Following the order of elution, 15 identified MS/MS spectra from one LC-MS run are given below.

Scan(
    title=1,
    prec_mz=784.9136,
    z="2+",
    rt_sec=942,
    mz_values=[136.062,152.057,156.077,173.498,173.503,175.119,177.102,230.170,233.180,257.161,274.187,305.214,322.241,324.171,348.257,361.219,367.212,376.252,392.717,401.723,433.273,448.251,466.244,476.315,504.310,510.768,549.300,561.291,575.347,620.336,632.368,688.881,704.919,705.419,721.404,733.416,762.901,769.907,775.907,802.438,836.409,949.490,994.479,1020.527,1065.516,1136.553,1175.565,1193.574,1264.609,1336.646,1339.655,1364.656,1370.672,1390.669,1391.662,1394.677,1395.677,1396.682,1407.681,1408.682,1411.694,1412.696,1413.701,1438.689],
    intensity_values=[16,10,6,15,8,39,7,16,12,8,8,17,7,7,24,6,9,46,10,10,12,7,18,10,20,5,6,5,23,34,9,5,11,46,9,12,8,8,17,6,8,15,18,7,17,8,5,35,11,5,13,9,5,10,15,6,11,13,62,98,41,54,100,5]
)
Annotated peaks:
y1 175.119
y2 274.187
y3 361.219
y4 448.251
y5 549.300
y6 620.336
y8 836.409
y10 994.479
y11 1065.516
y12 1136.553
y13 1193.574
b1 376.252
b2 433.273
b3 504.310
b4 575.347
b5 632.368
b6 733.416
b8 949.490
b9 1020.527
y2-NH3 257.161
y13-H2O 1175.565
b7-H2O 802.438
a1 348.257
a3 476.315
a6 705.419
precursor-H2O^2 775.907
cleaved tag 305.214
Assignment: [+304.2071]-AGAAGTSEATSSVR
ID confidence: near certain, 99%
Not ruled out: none found
Chemical formula: C57[13C]7H110N18[15N]2O25; Precursor neutral mass: 1567.813 Da

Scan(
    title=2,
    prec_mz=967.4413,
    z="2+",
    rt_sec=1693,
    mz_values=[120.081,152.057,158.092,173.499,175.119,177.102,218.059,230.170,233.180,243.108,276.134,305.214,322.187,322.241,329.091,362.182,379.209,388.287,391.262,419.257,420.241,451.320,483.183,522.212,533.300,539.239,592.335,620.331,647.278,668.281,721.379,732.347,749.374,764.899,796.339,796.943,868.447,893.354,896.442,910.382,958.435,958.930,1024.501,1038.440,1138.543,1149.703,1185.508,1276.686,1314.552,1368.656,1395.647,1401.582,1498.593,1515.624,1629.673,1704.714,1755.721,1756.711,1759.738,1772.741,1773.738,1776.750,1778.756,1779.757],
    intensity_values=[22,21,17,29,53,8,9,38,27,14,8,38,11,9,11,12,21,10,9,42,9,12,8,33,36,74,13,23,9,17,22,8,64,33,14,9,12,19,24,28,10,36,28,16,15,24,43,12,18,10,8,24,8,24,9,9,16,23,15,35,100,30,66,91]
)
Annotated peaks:
y1 175.119
y2 322.187
y3 379.209
y4 539.239
y5 668.281
y6 796.339
y7 910.382
y8 1038.440
y9 1185.508
y10 1314.552
y11 1401.582
y12 1515.624
b1 419.257
b2 533.300
b3 620.331
b4 749.374
b5 896.442
b6 1024.501
b7 1138.543
b9 1395.647
y1-NH3 158.092
y3-NH3 362.182
y4-NH3 522.212
y7-NH3 893.354
y12-NH3 1498.593
b4-NH3 732.347
a1 391.262
a3 592.335
a4 721.379
a5 868.447
precursor-H2O^2 958.435
precursor-NH3^2 958.930
internal C[+57.0215]G 218.059
internal QN 243.108
internal FQ 276.134
F immonium 120.081
cleaved tag 305.214
Assignment: [+304.2071]-NNSEFQNQEC[+57.0215]GFR
ID confidence: near certain, 99%
Not ruled out: none found
Chemical formula: C74[13C]7H121N23[15N]2O28S; Precursor neutral mass: 1932.868 Da

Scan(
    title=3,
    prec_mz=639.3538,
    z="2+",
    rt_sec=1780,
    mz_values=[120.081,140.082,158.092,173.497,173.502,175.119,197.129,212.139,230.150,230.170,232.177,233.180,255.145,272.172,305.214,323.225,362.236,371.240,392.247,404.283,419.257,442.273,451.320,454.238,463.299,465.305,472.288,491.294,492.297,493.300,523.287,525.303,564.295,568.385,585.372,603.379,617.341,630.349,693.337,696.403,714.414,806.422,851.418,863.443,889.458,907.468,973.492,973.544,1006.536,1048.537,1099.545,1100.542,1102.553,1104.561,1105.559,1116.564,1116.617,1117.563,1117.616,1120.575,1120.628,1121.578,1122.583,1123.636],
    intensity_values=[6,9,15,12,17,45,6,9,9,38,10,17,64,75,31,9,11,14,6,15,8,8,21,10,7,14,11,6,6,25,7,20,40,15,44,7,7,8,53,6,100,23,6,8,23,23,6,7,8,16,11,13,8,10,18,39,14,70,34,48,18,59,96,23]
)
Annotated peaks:
y1 175.119
y2 272.172
y3 371.240
y4 472.288
y5 585.372
y6 714.414
b1 362.236
b3 564.295
b4 693.337
b5 806.422
b6 907.468
b7 1006.536
y1-NH3 158.092
y2-NH3 255.145
y6-H2O 696.403
b6-H2O 889.458
precursor-H2O^2 630.349
cleaved tag 305.214
Assignment: [+304.2071]-GSDELTVPR
ID confidence: near certain, 99%
Not ruled out: none found
Chemical formula: C48[13C]7H93N13[15N]2O19; Precursor neutral mass: 1276.693 Da

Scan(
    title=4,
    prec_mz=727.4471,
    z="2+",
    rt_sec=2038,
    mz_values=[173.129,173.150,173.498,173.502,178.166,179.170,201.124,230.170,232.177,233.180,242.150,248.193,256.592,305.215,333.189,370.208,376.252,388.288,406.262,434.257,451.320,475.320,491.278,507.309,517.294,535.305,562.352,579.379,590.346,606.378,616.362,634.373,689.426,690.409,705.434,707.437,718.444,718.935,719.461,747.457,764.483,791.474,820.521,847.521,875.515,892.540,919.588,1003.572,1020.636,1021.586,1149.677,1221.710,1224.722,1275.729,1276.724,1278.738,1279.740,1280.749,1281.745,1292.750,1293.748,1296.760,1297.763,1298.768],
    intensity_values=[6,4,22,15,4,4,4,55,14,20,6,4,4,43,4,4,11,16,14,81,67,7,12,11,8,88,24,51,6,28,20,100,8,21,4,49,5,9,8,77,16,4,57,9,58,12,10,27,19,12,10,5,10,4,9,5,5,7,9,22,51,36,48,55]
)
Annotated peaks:
y1 451.320
y2 579.379
y3 707.437
y4 820.521
y5 919.588
y6 1020.636
b1 434.257
b2 535.305
b3 634.373
b4 747.457
b5 875.515
b6 1003.572
y2-NH3 562.352
y3-H2O 689.426
y3-NH3 690.409
b2-H2O 517.294
b3-H2O 616.362
a1 406.262
a2 507.309
a3 606.378
a4 719.461
a5 847.521
precursor-H2O^2 718.444
precursor-NH3^2 718.935
internal TV-CO 173.129
internal TV 201.124
internal LQ 242.150
internal LQQ 370.208
cleaved tag 305.215
Assignment: [+304.2071]-ETVLQQK[+304.2071]
ID confidence: near certain, 99%
Not ruled out: none found
Chemical formula: C52[13C]14H114N12[15N]4O19; Precursor neutral mass: 1452.880 Da

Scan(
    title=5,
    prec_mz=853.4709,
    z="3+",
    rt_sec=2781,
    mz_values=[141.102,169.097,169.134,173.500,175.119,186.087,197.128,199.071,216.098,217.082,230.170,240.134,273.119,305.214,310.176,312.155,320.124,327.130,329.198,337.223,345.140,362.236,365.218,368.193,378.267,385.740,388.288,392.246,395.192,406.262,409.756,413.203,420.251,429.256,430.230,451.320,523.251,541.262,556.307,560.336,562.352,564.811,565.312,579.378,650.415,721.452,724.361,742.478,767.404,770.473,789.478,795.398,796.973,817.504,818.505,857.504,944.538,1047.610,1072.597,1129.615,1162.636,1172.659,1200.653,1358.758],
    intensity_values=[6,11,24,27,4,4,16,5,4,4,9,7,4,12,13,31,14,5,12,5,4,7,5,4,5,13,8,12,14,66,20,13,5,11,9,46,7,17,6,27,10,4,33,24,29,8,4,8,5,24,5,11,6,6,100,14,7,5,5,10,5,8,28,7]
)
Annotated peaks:
y1 451.320
y2 579.378
y3 650.415
y4 721.452
y5 818.505
y5^2 409.756
y7 1047.610
y8 1162.636
y10 1358.758
b1 406.262
b3 560.336
b5 770.473
b6 857.504
b7 944.538
b8 1072.597
b9 1129.615
b10 1200.653
y2-NH3 562.352
a1 378.267
a5 742.478
a10 1172.659
internal AP-CO 141.102
internal AP 169.097
internal PV-CO 169.134
internal QG 186.087
internal PV 197.128
internal DT-H2O 199.071
internal SQ 216.098
internal DT 217.082
internal PAA 240.134
internal SQG 273.119
internal PVD 312.155
internal DTQ-H2O 327.130
internal DTQ 345.140
internal PGPL 365.218
internal QPAA 368.193
internal PVDT 413.203
internal PVDTQ 541.262
cleaved tag 305.214
Assignment: [+304.2071]-TPGPLSSQGAPVDTQPAAQK[+304.2071]
ID confidence: near certain, 99%
Not ruled out: none found
Chemical formula: C99[13C]14H186N26[15N]4O36; Precursor neutral mass: 2557.391 Da

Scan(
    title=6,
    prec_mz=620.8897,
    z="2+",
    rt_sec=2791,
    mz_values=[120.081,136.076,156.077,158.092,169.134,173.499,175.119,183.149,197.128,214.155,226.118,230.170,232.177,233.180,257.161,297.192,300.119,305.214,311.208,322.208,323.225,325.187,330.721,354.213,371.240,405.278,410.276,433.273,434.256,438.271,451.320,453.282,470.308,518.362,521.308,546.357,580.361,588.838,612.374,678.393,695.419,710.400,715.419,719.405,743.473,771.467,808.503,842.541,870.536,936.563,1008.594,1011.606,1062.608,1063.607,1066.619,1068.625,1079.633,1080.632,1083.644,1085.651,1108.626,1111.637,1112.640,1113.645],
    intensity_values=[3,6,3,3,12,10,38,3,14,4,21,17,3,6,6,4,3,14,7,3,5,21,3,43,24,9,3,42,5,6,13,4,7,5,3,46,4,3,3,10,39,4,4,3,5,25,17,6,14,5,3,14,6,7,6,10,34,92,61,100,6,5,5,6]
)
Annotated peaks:
y1 175.119
y3 371.240
y4 470.308
y6 695.419
y7 808.503
b1 433.273
b2 546.357
b4 771.467
b5 870.536
y1-NH3 158.092
y2-NH3 257.161
y3-NH3 354.213
y4-NH3 453.282
y6-NH3 678.393
a1 405.278
a2 518.362
a4 743.473
a5 842.541
precursor-NH3^2 612.374
internal PQV 325.187
internal LPQV 438.271
internal PQVPV 521.308
cleaved tag 305.214
Assignment: [+304.2071]-QLPQVPVR
ID confidence: near certain, 99%
Not ruled out: none found
Chemical formula: C50[13C]7H98N14[15N]2O14; Precursor neutral mass: 1239.765 Da

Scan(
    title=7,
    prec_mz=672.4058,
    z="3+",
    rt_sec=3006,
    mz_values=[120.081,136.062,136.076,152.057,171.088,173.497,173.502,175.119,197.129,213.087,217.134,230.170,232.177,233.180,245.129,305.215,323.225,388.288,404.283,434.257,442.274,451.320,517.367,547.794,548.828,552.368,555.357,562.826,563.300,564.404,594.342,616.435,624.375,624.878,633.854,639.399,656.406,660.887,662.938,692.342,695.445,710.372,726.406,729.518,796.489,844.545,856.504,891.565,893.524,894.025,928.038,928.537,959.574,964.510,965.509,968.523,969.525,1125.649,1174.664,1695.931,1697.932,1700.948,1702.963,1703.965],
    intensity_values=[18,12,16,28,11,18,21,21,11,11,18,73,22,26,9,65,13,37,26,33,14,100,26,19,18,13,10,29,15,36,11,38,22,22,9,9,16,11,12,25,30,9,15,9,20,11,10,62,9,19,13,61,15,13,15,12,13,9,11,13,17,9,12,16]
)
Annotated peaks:
y1 451.320
y2 564.404
y3 695.445
y5 891.565
b1 434.257
b2 563.300
b3 692.342
b4^2 562.826
b6^2 660.887
b7^2 726.406
cleaved tag 305.215
Assignment: [+304.2071]-EEEK[+304.2071]PVMLK[+304.2071]
ID confidence: near certain, 99%
Not ruled out: none found
Chemical formula: C72[13C]21H158N14[15N]6O25S; Precursor neutral mass: 2014.196 Da

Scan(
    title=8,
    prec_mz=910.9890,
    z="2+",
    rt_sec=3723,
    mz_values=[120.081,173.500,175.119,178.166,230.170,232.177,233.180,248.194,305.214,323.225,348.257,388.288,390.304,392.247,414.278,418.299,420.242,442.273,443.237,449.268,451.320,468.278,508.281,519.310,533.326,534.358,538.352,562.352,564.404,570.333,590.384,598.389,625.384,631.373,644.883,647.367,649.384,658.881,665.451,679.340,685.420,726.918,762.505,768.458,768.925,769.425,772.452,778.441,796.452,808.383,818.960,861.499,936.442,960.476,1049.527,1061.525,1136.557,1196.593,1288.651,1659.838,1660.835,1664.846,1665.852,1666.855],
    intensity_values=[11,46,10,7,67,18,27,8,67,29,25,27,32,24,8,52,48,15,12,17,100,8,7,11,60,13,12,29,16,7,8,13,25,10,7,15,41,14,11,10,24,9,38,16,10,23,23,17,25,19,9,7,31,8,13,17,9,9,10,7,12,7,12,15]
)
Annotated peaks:
y1 451.320
y2 538.352
y3 625.384
y4 772.452
b1 420.242
b2 519.310
b3 679.340
b4 808.383
b5 936.442
b6 1049.527
b7 1196.593
a1 392.247
F immonium 120.081
cleaved tag 305.214
Assignment: [+304.2071]-DVC[+57.0215]EQIFSSK[+304.2071]
ID confidence: near certain, 99%
Not ruled out: none found
Chemical formula: C67[13C]14H131N15[15N]4O25S; Precursor neutral mass: 1819.963 Da

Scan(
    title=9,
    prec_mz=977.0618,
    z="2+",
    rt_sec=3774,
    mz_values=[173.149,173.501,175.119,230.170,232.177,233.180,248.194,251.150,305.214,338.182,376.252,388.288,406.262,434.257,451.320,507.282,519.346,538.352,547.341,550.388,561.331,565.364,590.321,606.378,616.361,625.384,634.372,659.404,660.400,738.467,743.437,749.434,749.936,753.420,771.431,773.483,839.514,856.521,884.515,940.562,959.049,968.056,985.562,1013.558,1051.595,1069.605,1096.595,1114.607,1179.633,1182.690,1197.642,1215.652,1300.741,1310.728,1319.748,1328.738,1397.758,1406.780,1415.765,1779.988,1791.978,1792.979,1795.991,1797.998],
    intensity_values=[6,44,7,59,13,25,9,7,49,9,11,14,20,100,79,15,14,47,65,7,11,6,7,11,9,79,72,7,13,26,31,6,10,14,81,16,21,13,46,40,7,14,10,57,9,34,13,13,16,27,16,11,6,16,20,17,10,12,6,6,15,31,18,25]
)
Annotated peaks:
y1 451.320
y2 538.352
y3 625.384
y4 738.467
y5 839.514
y6 940.562
y7 1069.605
y8 1182.690
y9 1319.748
y10 1406.780
b1 434.257
b2 547.341
b3 634.372
b4 771.431
b5 884.515
b6 1013.558
b6^2 507.282
b7 1114.607
b8 1215.652
b9 1328.738
b10 1415.765
y7-H2O 1051.595
b3-H2O 616.361
b4-H2O 753.420
b7-H2O 1096.595
b8-H2O 1197.642
b9-H2O 1310.728
b10-H2O 1397.758
a1 406.262
a2 519.346
a3 606.378
a4 743.437
a5 856.521
a6 985.562
a9 1300.741
precursor-H2O^2 968.056
internal HL 251.150
internal LSH 338.182
cleaved tag 305.214
Assignment: [+304.2071]-ELSHLETTISSK[+304.2071]
ID confidence: near certain, 99%
Not ruled out: none found
Chemical formula: C73[13C]14H147N17[15N]4O28; Precursor neutral mass: 1952.109 Da

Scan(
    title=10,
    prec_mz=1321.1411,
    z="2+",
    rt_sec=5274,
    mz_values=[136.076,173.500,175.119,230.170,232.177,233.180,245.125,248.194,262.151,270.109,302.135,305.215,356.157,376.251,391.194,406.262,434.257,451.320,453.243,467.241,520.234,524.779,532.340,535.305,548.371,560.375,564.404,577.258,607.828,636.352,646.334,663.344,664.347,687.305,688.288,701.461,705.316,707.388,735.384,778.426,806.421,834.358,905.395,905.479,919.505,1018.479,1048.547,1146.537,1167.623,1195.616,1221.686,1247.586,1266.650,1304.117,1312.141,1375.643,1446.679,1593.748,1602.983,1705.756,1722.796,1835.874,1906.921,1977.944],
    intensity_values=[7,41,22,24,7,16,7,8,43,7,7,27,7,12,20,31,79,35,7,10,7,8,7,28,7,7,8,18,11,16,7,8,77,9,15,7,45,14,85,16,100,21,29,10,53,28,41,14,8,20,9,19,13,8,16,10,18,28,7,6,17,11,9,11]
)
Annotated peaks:
y1 175.119
y2 262.151
y3 391.194
y4 520.234
y5 577.258
y6 705.316
y7 834.358
y8 905.395
y9 1018.479
y10 1146.537
y11 1247.586
y12 1375.643
y13 1446.679
y14 1593.748
y15 1722.796
y16 1835.874
y17 1906.921
y18 1977.944
b1 434.257
b2 535.305
b3 664.347
b4 735.384
b5 806.421
b6 919.505
b7 1048.547
b8 1195.616
b9 1266.650
y2-NH3 245.125
y6-H2O 687.305
y6-NH3 688.288
y15-NH3 1705.756
b3-H2O 646.334
a1 406.262
a3 636.352
a4 707.388
a5 778.426
a8 1167.623
precursor-H2O^2 1312.141
internal TEA 302.135
cleaved tag 305.215
Assignment: [+304.2071]-ETEAALEFAQTQLAEQGEESR
ID confidence: very likely, 90%
Not ruled out: none found
Chemical formula: C105[13C]7H178N28[15N]2O43; Precursor neutral mass: 2640.268 Da

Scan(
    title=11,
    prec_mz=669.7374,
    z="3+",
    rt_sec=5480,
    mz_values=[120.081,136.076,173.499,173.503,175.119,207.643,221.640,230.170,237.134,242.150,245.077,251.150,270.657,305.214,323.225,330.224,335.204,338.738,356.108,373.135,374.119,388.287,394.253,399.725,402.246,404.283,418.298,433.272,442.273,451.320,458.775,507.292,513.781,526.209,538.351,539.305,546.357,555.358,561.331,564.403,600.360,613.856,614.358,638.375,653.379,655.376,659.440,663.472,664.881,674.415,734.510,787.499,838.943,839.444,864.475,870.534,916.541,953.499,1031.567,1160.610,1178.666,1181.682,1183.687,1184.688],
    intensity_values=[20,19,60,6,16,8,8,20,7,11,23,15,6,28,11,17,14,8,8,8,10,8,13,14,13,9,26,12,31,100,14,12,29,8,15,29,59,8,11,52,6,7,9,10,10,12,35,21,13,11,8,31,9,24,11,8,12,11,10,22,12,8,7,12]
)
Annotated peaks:
y1 451.320
y2 564.403
y3 663.472
y4 734.510
b1 418.298
b2 546.357
b3 659.440
b4 787.499
b5 916.541
b6 1031.567
b7 1160.610
internal EDE-H2O 356.108
internal QED 373.135
internal EDE 374.119
cleaved tag 305.214
Assignment: [+304.2071]-LQLQEDELAVLK[+304.2071]
ID confidence: near certain, 99%
Not ruled out: none found
Chemical formula: C78[13C]14H157N17[15N]4O27; Precursor neutral mass: 2006.190 Da

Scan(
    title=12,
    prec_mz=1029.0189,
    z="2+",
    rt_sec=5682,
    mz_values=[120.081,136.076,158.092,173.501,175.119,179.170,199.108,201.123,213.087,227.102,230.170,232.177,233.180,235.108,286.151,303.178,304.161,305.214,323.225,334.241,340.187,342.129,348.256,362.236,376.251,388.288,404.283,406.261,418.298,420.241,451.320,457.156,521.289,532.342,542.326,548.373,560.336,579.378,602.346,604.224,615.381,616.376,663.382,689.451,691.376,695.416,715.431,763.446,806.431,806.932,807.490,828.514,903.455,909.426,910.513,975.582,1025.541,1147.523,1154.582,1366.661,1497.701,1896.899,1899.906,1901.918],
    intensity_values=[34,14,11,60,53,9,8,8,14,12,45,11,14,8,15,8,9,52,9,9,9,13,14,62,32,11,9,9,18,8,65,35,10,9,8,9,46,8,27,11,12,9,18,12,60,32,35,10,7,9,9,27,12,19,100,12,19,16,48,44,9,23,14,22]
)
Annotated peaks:
y1 175.119
y2 303.178
y5 616.376
y6 763.446
y7 910.513
y8 1025.541
y9 1154.582
y11 1366.661
y12 1497.701
b1 362.236
b3 560.336
b4 691.376
b6 903.455
b8 1147.523
y1-NH3 158.092
y2-NH3 286.151
b3-H2O 542.326
a1 334.241
a3 532.342
a4 663.382
internal PT 199.108
internal SL 201.123
internal PD 213.087
internal FS 235.108
internal PDE 342.129
internal PDED 457.156
internal PDEDF 604.224
F immonium 120.081
cleaved tag 305.214
Assignment: [+304.2071]-GPTMPDEDFFSLIQR
ID confidence: near certain, 99%
Not ruled out: none found
Chemical formula: C86[13C]7H142N20[15N]2O28S; Precursor neutral mass: 2056.023 Da

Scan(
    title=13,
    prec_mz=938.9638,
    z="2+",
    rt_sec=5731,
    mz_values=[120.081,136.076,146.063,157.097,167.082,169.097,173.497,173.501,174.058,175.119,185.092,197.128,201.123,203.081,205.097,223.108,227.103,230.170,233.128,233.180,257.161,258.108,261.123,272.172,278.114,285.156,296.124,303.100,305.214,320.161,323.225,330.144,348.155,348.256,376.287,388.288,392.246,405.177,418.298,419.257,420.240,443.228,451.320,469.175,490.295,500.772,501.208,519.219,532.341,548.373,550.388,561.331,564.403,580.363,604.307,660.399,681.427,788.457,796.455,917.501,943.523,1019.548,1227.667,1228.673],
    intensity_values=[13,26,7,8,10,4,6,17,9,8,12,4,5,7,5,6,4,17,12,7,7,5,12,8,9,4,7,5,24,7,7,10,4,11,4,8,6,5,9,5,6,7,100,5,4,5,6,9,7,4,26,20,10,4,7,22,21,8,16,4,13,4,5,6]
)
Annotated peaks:
y1 451.320
y2 550.388
y3 681.427
y4 796.455
y5 943.523
y9 1227.667
b1 174.058
b2 303.100
b4-H2O 469.175
a1 146.063
internal YGG 278.114
internal GGGL 285.156
internal PSY-H2O 330.144
internal PSY 348.155
internal PSYG 405.177
internal PSYGGG 519.219
F immonium 120.081
Y immonium 136.076
cleaved tag 305.214
y9 13C 1228.673
Assignment: [+42.0106]-MEPSYGGGLFDMVK[+304.2071]
ID confidence: near certain, 99%
Not ruled out: none found
Chemical formula: C78[13C]7H130N16[15N]2O25S2; Precursor neutral mass: 1875.913 Da

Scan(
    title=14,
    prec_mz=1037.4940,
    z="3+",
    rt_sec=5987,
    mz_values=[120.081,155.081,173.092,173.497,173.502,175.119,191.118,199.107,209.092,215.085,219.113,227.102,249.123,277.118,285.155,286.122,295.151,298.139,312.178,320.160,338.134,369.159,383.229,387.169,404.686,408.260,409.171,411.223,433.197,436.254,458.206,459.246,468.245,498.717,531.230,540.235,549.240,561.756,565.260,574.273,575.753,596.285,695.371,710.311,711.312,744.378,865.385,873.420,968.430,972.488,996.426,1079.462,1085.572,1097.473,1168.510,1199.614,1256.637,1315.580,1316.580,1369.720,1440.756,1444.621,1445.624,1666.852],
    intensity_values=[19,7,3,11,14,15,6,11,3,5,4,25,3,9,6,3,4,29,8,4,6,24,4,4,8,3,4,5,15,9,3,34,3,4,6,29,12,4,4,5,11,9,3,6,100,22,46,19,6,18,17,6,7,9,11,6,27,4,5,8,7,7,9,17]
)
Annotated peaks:
y1 175.119
y2 312.178
y3 459.246
y4 574.273
y6 744.378
y7 873.420
y8 972.488
y9 1085.572
y10 1199.614
y11 1256.637
y12 1369.720
y13 1440.756
y15 1666.852
b1 436.254
b2 596.285
b3 711.312
b5 865.385
b6 996.426
b7 1097.473
b8 1168.510
b9 1315.580
b10 1444.621
y2-NH3 295.151
b7-H2O 1079.462
a1 408.260
a6 968.430
internal PG 155.081
internal TA 173.092
internal AF-CO 191.118
internal EP-CO 199.107
internal EP-H2O 209.092
internal AF 219.113
internal EP 227.102
internal FE-CO 249.123
internal FE 277.118
internal LGN 285.155
internal PGM 286.122
internal PEA 298.139
internal TAF 320.160
internal PGMT 387.169
internal PEAL 411.223
internal PGMTA 458.206
internal PEALG 468.245
F immonium 120.081
b9 13C 1316.580
b10 13C 1445.624
Assignment: [+304.2071]-MC[+57.0215]DPGMTAFEPEALGNLVEGLDFHR
ID confidence: near certain, 99%
Not ruled out: none found
Chemical formula: C129[13C]7H209N33[15N]2O42S3; Precursor neutral mass: 3109.460 Da

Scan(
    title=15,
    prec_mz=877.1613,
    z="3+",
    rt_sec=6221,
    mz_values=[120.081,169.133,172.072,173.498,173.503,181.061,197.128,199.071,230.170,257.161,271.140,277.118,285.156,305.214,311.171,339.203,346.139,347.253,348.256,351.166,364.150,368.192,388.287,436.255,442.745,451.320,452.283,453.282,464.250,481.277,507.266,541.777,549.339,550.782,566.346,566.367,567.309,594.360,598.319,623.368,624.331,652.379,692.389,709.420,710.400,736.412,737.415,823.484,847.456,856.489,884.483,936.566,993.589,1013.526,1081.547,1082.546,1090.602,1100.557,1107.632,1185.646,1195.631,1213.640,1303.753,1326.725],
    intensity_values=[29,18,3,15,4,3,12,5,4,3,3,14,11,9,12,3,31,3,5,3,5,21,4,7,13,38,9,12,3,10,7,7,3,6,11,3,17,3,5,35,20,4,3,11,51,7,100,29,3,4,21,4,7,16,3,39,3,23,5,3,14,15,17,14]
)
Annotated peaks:
y1 451.320
y2 566.346
y3 623.368
y4 710.400
y5 823.484
y6 936.566
y7 993.589
y8 1107.632
y10 1303.753
y10^2 652.379
b1 452.283
b2 567.309
b3 624.331
b4 737.415
b5 884.483
b6 1013.526
b7 1100.557
b8 1213.640
b9 1326.725
y4-H2O 692.389
y8-NH3 1090.602
b7-H2O 1082.546
b8-H2O 1195.631
a4 709.420
a5 856.489
a8 1185.646
internal PV-CO 169.133
internal NG 172.072
internal PV 197.128
internal VNG 271.140
internal FE 277.118
internal NGL 285.156
internal PVN 311.171
internal FES-H2O 346.139
internal FES 364.150
internal PVNG 368.192
internal PVNGL 481.277
internal PVNGLL 594.360
F immonium 120.081
cleaved tag 305.214
Assignment: [+304.2071]-FDGIFESLLPVNGLLSGDK[+304.2071]
ID confidence: near certain, 99%
Not ruled out: none found
Chemical formula: C109[13C]14H195N23[15N]4O35; Precursor neutral mass: 2628.462 Da

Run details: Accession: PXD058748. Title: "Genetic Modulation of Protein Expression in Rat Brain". This one is from Rattus norvegicus. Sample details: material: whole brain. Proteins were cut into peptides with trypsin. The mass spectrometer used was Orbitrap Fusion, with HCD as the fragmentation method.